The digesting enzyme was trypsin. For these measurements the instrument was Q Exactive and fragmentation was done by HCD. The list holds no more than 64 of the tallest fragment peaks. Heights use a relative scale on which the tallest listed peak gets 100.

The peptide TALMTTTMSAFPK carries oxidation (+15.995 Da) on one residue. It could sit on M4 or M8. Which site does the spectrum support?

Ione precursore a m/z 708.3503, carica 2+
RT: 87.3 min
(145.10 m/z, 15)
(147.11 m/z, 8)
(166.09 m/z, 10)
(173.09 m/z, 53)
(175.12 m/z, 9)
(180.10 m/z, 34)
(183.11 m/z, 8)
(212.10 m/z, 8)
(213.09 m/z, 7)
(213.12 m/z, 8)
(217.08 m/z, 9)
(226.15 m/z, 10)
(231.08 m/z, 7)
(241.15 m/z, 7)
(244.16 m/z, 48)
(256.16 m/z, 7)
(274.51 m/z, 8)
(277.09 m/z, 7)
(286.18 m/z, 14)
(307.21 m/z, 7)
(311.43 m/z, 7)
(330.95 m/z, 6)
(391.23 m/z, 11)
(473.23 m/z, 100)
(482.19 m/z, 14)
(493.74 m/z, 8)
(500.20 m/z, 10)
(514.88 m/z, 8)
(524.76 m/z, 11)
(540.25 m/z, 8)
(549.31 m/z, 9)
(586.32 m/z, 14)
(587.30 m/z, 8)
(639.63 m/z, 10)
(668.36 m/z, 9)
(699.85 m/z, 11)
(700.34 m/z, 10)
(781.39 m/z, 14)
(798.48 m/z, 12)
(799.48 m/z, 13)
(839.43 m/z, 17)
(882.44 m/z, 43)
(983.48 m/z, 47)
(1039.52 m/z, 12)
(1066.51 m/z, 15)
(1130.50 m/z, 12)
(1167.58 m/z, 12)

Answer: M4 (TALM(+15.99)TTTMSAFPK). y7 at 781.39, y8 at 882.44 and y9 at 983.48 will fit M4 but will not fit M8.

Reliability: 0.99
Fragment matches: {"173.09": "b2", "244.16": "y2", "983.48": "y9", "882.44": "y8", "145.10": "a2", "781.39": "y7", "286.18": "b3", "1130.50": "y10", "391.23": "y3", "699.85": "parent-NH3++", "226.15": "y2-H2O", "549.31": "y5", "147.11": "y1"}